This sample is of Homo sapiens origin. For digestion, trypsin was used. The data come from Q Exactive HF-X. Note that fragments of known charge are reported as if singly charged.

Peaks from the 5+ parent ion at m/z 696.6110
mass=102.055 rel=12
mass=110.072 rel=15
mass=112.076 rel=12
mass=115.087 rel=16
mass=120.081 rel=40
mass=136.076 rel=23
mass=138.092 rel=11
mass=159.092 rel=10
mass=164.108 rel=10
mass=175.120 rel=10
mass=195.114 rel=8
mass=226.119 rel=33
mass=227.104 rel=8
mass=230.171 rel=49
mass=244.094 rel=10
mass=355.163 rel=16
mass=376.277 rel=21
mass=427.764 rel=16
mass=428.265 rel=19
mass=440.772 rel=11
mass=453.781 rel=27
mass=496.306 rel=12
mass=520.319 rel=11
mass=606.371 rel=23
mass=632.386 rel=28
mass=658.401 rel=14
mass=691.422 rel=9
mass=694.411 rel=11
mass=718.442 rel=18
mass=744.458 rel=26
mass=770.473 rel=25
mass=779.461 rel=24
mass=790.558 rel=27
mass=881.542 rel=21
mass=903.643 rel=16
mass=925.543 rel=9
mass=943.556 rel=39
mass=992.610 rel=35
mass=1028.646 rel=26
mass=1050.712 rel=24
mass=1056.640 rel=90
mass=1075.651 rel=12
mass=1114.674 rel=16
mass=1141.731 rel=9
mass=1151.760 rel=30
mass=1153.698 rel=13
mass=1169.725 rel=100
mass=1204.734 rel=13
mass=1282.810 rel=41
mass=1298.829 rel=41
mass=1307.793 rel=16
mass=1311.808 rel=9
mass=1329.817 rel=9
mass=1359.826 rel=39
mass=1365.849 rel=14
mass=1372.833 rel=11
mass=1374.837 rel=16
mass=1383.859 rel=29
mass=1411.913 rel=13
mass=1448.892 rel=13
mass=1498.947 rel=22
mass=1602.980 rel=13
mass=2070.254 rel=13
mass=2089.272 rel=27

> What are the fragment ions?
1169.725 [b9], 1056.640 [b8], 230.171 [tag ion], 1282.810 [b10], 1298.829 [y7], 120.081 [immonium F], 943.556 [b7], 226.119 [int PQ], 1151.760 [y6], 1383.859 [b11], 790.558 [y3], 1028.646 [a8], 1050.712 [y5], 1498.947 [y9], 376.277 [y1], 903.643 [y4], 355.163 [int PQE], 1365.849 [b11-H2O], 1411.913 [y8], 102.055 [immonium E], 244.094 [int EN], 1141.731 [a9], 925.543 [b7-H2O]

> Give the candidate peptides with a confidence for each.
1) [TMT6plex]-RVTNVGSLLLTPQENESLFTFLGK[TMT6plex]K[TMT6plex] | near certain

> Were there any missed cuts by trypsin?
The count is 2, after R1 and K24.

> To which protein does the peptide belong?
Actin nucleation-promoting factor WASL (WASL, O00401), residues 13 to 37.

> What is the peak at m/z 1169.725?
For m/z 1169.725, the assignment is b9: the first 9 residues (RVTNVGSLL), charge 1+.